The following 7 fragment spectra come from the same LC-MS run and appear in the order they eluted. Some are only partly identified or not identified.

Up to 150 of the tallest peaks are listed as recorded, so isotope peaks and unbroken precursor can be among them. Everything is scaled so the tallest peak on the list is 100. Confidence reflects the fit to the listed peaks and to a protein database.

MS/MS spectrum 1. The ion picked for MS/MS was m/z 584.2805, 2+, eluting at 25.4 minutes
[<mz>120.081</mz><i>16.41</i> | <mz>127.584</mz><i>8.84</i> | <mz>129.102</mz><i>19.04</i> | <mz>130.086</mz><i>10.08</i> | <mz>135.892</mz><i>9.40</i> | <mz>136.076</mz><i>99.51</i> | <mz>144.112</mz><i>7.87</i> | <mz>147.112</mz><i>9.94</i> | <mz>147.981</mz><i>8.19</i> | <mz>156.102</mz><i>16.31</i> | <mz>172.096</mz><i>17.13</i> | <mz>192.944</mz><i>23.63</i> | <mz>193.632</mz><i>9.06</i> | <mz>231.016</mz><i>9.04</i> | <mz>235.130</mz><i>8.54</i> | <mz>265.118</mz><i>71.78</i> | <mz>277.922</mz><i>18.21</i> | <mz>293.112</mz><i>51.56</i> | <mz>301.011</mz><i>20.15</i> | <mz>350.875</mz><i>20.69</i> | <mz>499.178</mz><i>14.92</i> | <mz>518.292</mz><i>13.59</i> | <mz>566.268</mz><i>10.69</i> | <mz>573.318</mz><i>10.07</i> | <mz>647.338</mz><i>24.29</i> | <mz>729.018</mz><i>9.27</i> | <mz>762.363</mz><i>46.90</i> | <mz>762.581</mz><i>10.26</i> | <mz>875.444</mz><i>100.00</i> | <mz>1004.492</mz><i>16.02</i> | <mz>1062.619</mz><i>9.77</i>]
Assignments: [(875.444, "y7"), (136.076, "imm(Y)"), (265.118, "a2"), (293.112, "b2"), (762.363, "y6"), (647.338, "y5"), (129.102, "y1-H2O"), (1004.492, "y8"), (518.292, "y4"), (130.086, "y1-NH3"), (147.112, "y1")]
Ranked matches:
1. YELDENGK[+72.0211]K, probability 90%
Formula: C50H78N12O20 | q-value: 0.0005 | Neutral mass: 1166.546 Da | Order taken from the database: N6-K8

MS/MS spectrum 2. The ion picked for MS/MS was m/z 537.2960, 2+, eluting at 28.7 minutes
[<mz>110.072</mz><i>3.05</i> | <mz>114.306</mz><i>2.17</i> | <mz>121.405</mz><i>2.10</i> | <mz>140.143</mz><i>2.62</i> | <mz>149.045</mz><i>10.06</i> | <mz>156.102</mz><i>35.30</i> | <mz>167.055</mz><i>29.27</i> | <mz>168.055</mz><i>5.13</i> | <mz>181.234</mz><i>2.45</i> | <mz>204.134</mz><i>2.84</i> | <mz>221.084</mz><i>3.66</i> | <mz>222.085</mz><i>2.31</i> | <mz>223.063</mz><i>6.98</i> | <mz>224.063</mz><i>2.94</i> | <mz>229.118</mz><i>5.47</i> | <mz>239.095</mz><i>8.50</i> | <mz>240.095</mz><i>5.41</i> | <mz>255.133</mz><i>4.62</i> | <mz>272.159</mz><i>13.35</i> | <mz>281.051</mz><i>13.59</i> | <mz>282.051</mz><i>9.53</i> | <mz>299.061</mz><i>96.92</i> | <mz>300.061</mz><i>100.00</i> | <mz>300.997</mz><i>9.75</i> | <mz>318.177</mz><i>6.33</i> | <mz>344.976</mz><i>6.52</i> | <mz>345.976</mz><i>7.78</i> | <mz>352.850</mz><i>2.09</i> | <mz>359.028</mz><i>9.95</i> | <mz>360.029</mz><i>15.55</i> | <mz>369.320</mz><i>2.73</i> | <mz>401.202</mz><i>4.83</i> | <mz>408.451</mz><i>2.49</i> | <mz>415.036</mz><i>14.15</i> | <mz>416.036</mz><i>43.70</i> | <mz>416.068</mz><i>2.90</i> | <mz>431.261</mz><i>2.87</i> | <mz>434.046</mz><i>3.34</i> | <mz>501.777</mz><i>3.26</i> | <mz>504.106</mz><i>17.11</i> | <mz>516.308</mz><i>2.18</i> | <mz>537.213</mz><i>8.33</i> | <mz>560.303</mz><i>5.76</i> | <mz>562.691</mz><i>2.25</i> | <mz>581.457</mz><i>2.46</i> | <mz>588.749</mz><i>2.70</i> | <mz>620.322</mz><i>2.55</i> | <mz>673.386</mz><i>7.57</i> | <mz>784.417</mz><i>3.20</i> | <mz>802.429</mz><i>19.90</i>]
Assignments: [(802.429, "y7"), (272.159, "b2"), (673.386, "y6"), (318.177, "y3"), (560.303, "y5"), (401.202, "b3"), (255.133, "b2-NH3"), (501.777, "y8²⁺"), (784.417, "y7-H2O"), (431.261, "y4"), (204.134, "y2")]
Ranked matches:
1. AK[+72.0211]EIELNGK, probability 40%
Neutral mass: 1072.577 Da

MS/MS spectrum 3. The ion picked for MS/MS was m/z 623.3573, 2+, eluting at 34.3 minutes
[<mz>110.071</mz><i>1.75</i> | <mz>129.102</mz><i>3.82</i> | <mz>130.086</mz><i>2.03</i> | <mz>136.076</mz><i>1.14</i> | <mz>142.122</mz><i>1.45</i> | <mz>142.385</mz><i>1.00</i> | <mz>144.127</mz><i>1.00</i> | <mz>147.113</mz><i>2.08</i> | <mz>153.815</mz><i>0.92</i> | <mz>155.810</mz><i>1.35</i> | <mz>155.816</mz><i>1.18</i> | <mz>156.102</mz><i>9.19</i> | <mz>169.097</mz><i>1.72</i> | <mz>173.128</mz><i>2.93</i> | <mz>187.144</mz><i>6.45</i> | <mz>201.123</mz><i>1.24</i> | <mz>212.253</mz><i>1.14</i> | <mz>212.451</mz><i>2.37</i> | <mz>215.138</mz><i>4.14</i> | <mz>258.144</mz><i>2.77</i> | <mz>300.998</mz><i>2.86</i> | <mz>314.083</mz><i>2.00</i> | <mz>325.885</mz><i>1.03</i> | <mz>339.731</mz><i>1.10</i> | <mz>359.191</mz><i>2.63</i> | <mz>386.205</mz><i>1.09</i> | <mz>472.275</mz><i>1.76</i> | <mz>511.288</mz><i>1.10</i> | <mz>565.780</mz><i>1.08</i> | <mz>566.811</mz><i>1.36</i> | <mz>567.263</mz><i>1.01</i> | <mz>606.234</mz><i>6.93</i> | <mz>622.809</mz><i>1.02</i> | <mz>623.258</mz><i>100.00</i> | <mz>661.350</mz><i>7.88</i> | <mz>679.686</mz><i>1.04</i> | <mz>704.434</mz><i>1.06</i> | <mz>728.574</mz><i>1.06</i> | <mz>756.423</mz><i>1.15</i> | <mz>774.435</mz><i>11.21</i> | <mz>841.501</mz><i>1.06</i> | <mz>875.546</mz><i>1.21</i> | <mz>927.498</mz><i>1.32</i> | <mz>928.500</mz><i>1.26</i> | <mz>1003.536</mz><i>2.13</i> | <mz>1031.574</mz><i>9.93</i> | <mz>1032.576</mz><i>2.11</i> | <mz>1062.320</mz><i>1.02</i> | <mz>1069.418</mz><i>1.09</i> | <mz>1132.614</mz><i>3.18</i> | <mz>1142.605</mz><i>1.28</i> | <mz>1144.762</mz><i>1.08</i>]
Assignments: [(774.435, "y7"), (1031.574, "y9"), (661.350, "y6"), (187.144, "a2"), (215.138, "b2"), (129.102, "y1-H2O"), (1132.614, "y10"), (173.128, "int. LS-CO"), (258.144, "y2-H2O"), (359.191, "int. TGK[+72.0211]"), (1032.576, "y9 iso1"), (147.113, "y1"), (130.086, "y1-NH3"), (472.275, "b4"), (566.811, "y10²⁺"), (201.123, "int. LS"), (756.423, "y7-H2O"), (386.205, "int. LSNA")]
Ranked matches:
1. ITGK[+72.0211]LSNAIEK, probability 90%
Formula: C54H96N14O19 | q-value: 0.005 | Neutral mass: 1244.700 Da | Order taken from the database: G3-K4, S6-E10

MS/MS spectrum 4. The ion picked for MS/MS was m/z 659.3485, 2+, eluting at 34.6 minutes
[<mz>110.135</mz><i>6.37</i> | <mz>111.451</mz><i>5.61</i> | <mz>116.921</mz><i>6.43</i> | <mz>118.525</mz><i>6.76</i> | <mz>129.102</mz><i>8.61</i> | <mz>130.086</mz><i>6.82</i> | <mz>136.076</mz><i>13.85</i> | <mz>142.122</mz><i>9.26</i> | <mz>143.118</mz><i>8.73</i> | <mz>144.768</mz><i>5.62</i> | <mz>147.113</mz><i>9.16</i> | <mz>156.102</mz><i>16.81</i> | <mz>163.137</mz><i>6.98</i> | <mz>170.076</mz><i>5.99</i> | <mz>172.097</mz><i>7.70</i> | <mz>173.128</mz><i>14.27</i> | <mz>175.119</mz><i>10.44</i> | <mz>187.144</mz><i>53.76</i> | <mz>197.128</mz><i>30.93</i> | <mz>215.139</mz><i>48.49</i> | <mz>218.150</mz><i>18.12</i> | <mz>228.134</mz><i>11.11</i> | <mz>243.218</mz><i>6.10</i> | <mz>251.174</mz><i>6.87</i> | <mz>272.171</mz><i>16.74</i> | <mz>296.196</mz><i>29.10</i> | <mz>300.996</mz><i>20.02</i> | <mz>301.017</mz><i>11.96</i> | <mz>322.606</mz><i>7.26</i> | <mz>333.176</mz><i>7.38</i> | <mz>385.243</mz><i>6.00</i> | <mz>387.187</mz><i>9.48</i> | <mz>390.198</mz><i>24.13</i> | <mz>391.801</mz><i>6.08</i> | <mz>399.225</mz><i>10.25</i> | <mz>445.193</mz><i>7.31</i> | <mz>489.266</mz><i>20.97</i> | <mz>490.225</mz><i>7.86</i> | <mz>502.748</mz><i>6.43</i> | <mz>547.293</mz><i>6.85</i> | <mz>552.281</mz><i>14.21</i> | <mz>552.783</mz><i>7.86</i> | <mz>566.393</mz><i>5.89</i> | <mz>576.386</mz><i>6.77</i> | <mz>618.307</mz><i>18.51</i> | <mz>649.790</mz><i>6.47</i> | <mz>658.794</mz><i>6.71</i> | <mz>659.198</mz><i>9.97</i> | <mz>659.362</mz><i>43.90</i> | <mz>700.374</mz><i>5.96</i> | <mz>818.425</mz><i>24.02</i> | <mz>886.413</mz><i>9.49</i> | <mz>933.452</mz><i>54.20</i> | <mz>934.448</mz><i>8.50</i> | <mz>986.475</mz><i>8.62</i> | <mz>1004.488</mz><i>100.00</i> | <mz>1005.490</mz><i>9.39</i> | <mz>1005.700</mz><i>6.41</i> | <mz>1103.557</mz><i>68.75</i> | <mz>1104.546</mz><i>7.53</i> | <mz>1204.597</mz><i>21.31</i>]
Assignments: [(1004.488, "y9"), (1103.557, "y10"), (933.452, "y8"), (187.144, "a2"), (215.139, "b2"), (197.128, "b2-H2O"), (296.196, "b3-H2O"), (390.198, "y4"), (818.425, "y7"), (1204.597, "y11"), (489.266, "y5"), (618.307, "y6"), (218.150, "y2"), (552.281, "y10²⁺"), (387.187, "int. ADK[+72.0211]"), (1005.490, "y9 iso1"), (147.113, "y1"), (986.475, "y9-H2O"), (129.102, "y1-H2O"), (934.448, "y8 iso1"), (552.783, "y10²⁺ iso1"), (333.176, "y3"), (445.193, "int. DK[+72.0211]E"), (130.086, "y1-NH3"), (502.748, "y9²⁺"), (385.243, "b4")]
Ranked matches:
1. ITVADK[+72.0211]EVGDAK, probability 90%
Formula: C56H96N14O22 | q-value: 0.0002 | Neutral mass: 1316.682 Da | Order taken from the database: none

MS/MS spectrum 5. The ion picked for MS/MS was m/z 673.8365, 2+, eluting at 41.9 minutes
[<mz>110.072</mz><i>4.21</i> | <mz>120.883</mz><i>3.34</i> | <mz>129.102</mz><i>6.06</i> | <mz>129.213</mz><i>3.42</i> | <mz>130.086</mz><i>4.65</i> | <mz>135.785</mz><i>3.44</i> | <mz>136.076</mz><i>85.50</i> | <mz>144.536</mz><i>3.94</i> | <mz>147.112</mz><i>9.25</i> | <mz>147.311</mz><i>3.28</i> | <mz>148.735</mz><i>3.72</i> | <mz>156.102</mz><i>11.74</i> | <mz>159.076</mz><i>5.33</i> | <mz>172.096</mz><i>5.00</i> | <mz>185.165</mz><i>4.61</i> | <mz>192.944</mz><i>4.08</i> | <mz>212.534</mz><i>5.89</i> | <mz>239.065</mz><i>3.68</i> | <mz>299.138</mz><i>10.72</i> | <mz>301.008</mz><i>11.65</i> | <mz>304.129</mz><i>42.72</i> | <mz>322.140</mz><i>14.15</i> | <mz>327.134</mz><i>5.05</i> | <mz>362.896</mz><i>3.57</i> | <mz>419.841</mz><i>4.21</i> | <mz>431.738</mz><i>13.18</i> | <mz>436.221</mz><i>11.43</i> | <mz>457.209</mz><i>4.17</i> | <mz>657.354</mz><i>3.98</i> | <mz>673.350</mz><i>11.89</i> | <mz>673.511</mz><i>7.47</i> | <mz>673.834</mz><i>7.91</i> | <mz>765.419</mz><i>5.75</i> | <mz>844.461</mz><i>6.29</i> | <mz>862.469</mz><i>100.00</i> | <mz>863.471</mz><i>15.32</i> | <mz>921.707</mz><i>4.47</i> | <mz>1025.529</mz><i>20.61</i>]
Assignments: [(862.469, "y7"), (136.076, "imm(Y)"), (304.129, "b3-H2O"), (1025.529, "y8"), (863.471, "y7 iso1"), (322.140, "b3"), (431.738, "y7²⁺"), (299.138, "int. YY-CO"), (147.112, "y1"), (673.834, "prec²⁺"), (844.461, "y7-H2O"), (129.102, "y1-H2O"), (765.419, "y6"), (159.076, "b2"), (327.134, "int. YY"), (130.086, "y1-NH3")]
Ranked matches:
1. GTYYPLK[+72.0211]GM[+15.9949]TK, probability 85%
Formula: C61H95N13O19S | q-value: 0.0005 | Neutral mass: 1345.658 Da | Order taken from the database: G1-T2, L6-T10

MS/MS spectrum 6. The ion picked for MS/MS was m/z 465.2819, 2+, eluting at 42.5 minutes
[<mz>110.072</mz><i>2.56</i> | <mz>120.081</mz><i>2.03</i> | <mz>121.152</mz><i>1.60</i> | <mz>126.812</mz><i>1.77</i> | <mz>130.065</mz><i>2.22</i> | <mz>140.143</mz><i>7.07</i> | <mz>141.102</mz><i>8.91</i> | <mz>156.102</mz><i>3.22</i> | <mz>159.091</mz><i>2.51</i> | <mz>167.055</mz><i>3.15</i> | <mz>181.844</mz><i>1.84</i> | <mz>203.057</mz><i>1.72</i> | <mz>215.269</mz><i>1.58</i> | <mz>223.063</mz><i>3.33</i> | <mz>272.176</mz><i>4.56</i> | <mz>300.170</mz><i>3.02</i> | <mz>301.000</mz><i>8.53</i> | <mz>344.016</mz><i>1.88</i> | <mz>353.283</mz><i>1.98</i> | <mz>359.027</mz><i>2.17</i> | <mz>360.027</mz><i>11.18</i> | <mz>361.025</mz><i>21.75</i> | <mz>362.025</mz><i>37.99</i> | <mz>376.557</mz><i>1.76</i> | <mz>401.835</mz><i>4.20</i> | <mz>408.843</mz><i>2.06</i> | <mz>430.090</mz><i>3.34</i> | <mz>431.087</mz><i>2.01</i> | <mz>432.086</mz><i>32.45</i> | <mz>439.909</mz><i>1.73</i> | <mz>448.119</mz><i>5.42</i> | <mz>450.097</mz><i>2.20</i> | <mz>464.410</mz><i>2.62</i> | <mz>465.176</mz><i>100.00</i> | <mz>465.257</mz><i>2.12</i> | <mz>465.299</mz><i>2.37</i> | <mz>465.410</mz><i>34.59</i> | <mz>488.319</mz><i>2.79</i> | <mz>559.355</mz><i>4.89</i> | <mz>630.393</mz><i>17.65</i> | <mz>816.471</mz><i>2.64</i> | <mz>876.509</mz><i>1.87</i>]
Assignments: [(630.393, "y5"), (559.355, "y4"), (272.176, "a2"), (300.170, "b2"), (488.319, "y3"), (816.471, "y6"), (159.091, "imm(W)")]
Ranked matches:
1. LWAALK[+72.0211]R, probability 90%
Formula: C44H72N12O10 | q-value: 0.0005 | Neutral mass: 928.549 Da | Order taken from the database: L5-R7

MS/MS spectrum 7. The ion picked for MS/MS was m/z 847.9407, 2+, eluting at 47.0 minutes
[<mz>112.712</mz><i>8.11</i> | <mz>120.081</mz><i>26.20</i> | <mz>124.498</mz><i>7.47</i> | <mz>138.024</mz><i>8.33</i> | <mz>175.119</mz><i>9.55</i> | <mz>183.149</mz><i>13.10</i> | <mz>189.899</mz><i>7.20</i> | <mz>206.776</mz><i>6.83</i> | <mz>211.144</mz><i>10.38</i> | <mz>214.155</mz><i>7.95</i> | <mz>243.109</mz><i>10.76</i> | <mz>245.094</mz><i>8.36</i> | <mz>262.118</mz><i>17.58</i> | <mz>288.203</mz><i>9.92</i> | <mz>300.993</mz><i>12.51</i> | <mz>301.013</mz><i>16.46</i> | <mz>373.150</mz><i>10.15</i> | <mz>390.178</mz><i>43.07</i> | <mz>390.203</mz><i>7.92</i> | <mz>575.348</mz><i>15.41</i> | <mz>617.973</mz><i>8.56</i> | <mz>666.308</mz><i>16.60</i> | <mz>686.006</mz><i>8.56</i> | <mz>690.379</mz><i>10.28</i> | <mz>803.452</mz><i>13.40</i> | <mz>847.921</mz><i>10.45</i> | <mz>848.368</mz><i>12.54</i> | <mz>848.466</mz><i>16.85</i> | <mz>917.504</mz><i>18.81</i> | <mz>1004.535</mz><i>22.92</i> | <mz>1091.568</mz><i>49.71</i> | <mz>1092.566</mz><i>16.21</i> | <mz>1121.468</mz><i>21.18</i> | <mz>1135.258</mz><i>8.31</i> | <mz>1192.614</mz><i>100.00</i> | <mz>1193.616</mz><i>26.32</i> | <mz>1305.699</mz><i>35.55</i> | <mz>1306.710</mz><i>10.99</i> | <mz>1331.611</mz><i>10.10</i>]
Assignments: [(1192.614, "y10"), (1091.568, "y9"), (390.178, "b3"), (1305.699, "y11"), (1193.616, "y10 iso1"), (120.081, "imm(F)"), (1004.535, "y8"), (917.504, "y7"), (262.118, "b2"), (1092.566, "y9 iso1"), (575.348, "y4"), (1306.710, "y11 iso1"), (243.109, "int. NQ"), (690.379, "y5"), (373.150, "b3-NH3"), (288.203, "y2"), (175.119, "y1"), (245.094, "b2-NH3")]
Ranked matches:
1. FNQLTSSNLDSK[+72.0211]LR, probability 90%
Formula: C72H119N21O26 | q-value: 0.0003 | Neutral mass: 1693.867 Da | Order taken from the database: F1-N2, N8-L9, S11-K12

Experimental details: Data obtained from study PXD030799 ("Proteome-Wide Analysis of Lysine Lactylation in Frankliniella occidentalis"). Sample origin: Frankliniella sp. BIOUG14947-G11. Survey of lysine lactylation across the proteome of the western flower thrips, a vector of plant viruses. Whole thrips proteins were digested and lactylated peptides were enriched with an anti-lactyllysine antibody; there are no experimental groups. Whole thrips ground in liquid nitrogen, urea lysis, TCA precipitation, trypsin digestion, anti-L-lactyllysine antibody immunoaffinity enrichment; nanoLC reversed-phase C18, 60 min gradient, Orbitrap data-dependent MS/MS (HCD). Sample details: material: whole insect; extract: anti-lactyllysine immunoaffinity enrichment. Peptides were generated by digestion with trypsin. Fragmentation was carried out by HCD, with Q Exactive HF as the instrument.